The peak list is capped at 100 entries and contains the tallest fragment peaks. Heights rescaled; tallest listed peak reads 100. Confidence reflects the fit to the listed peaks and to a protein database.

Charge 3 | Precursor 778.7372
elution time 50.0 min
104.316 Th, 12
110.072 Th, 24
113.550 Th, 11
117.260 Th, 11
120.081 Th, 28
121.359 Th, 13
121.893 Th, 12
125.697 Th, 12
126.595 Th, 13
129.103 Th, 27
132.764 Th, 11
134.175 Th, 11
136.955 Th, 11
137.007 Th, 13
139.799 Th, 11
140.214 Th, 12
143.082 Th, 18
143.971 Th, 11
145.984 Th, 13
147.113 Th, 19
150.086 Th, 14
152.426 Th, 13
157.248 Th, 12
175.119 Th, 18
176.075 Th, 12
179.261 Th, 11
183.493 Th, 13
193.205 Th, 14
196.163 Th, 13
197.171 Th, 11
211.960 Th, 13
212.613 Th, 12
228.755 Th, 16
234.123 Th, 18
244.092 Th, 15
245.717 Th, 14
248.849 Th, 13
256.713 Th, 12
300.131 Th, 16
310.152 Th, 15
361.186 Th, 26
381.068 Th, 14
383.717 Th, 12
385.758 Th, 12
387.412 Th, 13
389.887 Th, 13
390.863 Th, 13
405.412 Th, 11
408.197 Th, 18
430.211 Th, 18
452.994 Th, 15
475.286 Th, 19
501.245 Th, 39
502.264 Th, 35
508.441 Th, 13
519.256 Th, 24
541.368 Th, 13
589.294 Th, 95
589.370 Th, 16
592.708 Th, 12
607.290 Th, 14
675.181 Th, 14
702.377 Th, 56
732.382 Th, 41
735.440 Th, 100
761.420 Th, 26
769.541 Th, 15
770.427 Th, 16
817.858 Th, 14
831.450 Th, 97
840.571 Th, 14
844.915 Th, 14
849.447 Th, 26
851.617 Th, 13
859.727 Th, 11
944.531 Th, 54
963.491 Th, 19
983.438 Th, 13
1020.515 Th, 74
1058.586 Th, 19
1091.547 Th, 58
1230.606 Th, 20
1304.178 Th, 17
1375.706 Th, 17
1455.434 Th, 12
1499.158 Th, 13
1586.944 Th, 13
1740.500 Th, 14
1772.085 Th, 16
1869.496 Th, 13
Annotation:
* 110.072 = Imm-H
* 120.081 = Imm-F
* 143.082 = b1
* 175.119 = y1
* 300.131 = internal NNA
* 310.152 = b6++
* 408.197 = b4
* 502.264 = y4
* 589.294 = y5
* 702.377 = y6
* 732.382 = b7
* 831.450 = b8
* 849.447 = y7
* 944.531 = b9
* 963.491 = y8
* 1020.515 = y9
* 1058.586 = b10
* 1091.547 = y10
Proposed sequence: (carb)-VAGHPNIVINNAAGNFISPTER - 99%
Mods: carbamylation on the N-terminus
Elemental formula: C101H160N32O32
Error: +0.9 ppm
Intensity explained: 39%
Organism: Homo sapiens
Order taken from the database: A2-H4, P5-N6, N11-A12, P19-E21

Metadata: The sample derives from Homo sapiens. Cleavage enzyme: trypsin. For these spectra the fragmentation method was HCD.